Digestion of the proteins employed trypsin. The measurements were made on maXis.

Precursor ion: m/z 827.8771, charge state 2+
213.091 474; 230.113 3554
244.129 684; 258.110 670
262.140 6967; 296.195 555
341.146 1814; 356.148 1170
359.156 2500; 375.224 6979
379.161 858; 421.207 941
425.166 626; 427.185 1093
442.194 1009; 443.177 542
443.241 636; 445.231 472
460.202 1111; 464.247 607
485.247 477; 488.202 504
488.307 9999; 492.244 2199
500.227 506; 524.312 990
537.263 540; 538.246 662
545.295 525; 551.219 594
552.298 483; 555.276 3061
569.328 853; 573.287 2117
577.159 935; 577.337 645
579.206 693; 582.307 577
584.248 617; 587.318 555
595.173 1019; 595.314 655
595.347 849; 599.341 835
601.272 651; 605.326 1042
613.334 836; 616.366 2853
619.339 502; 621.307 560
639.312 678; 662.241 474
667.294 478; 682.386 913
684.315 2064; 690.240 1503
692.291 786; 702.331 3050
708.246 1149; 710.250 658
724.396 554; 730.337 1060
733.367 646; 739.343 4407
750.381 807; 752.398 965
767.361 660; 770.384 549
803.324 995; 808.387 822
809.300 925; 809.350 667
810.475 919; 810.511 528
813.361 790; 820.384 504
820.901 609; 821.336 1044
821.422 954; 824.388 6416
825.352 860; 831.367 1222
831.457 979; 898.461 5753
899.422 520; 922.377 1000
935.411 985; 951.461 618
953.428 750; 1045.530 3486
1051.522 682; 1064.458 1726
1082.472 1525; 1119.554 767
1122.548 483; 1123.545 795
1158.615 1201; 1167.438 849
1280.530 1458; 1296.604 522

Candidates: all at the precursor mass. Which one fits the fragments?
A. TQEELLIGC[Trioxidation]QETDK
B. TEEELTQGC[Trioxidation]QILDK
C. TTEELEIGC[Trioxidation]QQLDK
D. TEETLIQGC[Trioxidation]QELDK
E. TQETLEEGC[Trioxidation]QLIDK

E.

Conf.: 0.90
Interpreted peaks:
y4: 488.31
y3: 375.22
y2: 262.14
y7: 824.39
b2: 230.11
b5-H2O: 555.28
b6: 702.33
y5: 616.37
b3: 359.16
b5: 573.29
b6-H2O: 684.32
b3-H2O: 341.15
y9-H2O: 1064.46
y9: 1082.47
b11: 1280.53
b7: 831.37
b4: 460.20
b4-H2O: 442.19
y8-H2O: 935.41
b10: 1167.44
y5-NH3: 599.34
b7-H2O: 813.36
y8: 953.43
y2-H2O: 244.13
internal QE: 258.11
y6: 767.36
b4-NH3: 443.18
a5: 545.30
y11: 1296.60